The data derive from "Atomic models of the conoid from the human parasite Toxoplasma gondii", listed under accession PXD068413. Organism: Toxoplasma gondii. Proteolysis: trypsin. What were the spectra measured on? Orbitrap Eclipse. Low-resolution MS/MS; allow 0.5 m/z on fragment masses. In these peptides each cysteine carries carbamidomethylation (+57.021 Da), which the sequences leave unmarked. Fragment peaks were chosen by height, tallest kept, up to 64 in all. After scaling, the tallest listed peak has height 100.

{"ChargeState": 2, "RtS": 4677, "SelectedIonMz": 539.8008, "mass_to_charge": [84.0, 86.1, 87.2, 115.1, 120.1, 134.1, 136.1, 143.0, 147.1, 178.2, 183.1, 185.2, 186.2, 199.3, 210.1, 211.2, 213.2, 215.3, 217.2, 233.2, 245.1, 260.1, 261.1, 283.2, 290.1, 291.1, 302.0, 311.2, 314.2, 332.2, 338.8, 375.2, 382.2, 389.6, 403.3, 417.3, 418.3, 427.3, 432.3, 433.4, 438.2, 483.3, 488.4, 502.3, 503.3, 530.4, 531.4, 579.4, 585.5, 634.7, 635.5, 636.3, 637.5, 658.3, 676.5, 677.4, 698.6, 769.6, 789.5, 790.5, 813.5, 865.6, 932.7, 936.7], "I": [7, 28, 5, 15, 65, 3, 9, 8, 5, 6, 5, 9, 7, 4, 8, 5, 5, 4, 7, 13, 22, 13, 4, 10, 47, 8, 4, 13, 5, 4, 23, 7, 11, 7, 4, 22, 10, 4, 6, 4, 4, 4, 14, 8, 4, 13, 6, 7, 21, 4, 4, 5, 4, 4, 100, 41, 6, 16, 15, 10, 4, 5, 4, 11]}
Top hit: AAFLPFGDIK, probability 0.99
Molecular formula: C53H79N11O13
Calculated monoisotopic mass: 1077.5859 Da
Intensity explained: 53%
Bonds covered: 7 of 9
From protein: Peptidyl-prolyl cis-trans isomerase E, putative (TGME49_268750, A0A125YIH8)
Measured neutral mass: 1077.587 Da
What each peak is: immonium L/I = 86.1, a_2 = 115.1, immonium F = 120.1, b_2 = 143.0, y_1 = 147.1, y_2 = 260.1, b_3 = 290.1, y_6++ = 338.8, b_4 = 403.3, y_4 = 432.3, y_5 = 579.4, y_6-H2O = 658.3, y_6 = 676.5, y_6 iso1 = 677.4, y_7 = 789.5, y_7 iso1 = 790.5, y_8 = 936.7